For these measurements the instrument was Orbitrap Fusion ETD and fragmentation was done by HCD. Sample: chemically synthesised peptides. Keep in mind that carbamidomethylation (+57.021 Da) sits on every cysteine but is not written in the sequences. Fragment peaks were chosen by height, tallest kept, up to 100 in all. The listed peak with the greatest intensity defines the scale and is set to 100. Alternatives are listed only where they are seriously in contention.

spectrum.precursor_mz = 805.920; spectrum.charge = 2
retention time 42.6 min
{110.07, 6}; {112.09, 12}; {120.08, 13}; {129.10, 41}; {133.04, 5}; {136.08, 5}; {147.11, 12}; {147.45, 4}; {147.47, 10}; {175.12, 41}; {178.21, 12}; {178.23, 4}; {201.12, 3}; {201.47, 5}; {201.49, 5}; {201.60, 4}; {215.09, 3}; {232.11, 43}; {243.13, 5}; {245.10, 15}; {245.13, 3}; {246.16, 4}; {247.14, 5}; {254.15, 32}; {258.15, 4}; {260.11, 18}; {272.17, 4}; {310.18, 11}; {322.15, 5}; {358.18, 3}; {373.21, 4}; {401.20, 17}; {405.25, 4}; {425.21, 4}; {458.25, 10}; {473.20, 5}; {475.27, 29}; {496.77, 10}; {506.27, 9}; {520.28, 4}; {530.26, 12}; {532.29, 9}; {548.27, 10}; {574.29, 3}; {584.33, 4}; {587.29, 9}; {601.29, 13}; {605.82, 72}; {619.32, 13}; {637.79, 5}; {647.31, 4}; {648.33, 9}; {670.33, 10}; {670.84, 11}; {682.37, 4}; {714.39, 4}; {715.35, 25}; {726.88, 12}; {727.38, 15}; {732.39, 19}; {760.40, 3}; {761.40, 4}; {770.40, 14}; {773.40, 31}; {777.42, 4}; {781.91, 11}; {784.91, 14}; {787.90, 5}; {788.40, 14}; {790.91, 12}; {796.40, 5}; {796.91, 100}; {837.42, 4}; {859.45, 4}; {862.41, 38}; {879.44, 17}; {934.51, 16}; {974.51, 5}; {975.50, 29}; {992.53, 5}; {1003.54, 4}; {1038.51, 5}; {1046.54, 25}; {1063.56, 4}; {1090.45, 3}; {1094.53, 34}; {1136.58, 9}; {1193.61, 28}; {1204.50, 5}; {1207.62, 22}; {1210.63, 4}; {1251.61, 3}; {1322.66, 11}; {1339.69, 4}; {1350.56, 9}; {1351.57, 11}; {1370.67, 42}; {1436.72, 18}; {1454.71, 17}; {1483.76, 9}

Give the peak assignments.
175.12 -> y1 +R, 475.27 -> y4 +GSR, 992.53 -> y8, 496.77 -> y8++, 1063.56 -> y9 +A, 532.29 -> y9++, 1210.63 -> y10 +F, 605.82 -> y10++, 1339.69 -> y11 +E, 670.33 -> y11++, 726.88 -> y12++ +L, 770.40 -> y13++ +S, 272.17 -> b3 +ASL, 401.20 -> b4 +E, 548.27 -> b5 +F, 619.32 -> b6 +A, 732.39 -> b7 +L, 879.44 -> b8 +F, 1136.58 -> b10 +QE, 1193.61 -> b11 +G, 1436.72 -> b13 +SR, 458.25 -> y4-NH3, 587.29 -> y5-NH3, 715.35 -> y6-NH3, 862.41 -> y7-NH3, 974.51 -> y8-H2O, 975.50 -> y8-NH3, 1046.54 -> y9-NH3, 1322.66 -> y11-NH3, 761.40 -> y13-H2O++, 254.15 -> b3-H2O, 530.26 -> b5-H2O, 601.29 -> b6-H2O, 714.39 -> b7-H2O, 373.21 -> a4, 520.28 -> a5, 796.91 -> prec-H2O++, 201.12 -> int. SL, 243.13 -> int. LE, 112.09 -> immonium R-NH3, 120.08 -> immonium F, 670.84 -> y11++ isotope, 727.38 -> y12++ isotope

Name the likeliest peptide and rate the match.
ASLEFALFQEGSRR 0.99